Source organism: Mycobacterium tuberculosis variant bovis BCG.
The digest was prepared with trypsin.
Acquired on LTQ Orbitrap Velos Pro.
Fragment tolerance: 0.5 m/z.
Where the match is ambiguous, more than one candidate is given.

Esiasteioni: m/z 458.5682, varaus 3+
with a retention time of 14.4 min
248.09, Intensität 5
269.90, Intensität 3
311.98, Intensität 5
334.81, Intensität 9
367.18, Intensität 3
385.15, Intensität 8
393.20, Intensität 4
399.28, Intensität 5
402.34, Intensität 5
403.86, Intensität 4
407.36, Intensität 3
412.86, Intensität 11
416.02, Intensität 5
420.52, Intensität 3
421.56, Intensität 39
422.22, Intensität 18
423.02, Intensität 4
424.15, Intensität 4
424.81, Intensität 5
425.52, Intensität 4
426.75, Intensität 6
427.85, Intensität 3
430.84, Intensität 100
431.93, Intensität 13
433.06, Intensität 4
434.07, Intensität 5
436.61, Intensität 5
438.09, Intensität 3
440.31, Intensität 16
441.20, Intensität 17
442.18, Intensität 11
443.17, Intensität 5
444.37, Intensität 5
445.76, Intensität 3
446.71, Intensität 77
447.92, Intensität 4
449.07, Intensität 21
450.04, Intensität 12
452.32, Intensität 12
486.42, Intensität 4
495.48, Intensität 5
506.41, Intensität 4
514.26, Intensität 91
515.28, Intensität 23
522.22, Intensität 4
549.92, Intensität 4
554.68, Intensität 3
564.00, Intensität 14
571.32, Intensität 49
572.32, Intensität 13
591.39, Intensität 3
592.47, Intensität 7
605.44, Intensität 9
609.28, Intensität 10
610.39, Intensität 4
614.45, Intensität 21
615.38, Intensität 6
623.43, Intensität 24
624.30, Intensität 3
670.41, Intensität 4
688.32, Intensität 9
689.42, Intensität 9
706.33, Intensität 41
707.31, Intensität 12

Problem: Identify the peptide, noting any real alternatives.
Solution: IREDGPPSHHTK (99%)

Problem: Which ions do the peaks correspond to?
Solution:
y2	248.09
b6^2	334.81
y3	385.15
b3	399.28
y8^2	430.84
b4	514.26
b4+i	515.28
y4	522.22
b10^2	564.00
b5	571.32
b5+i	572.32
b11-18^2	605.44
y5	609.28
y5+i	610.39
b11^2	614.45
y6	706.33
y6+i	707.31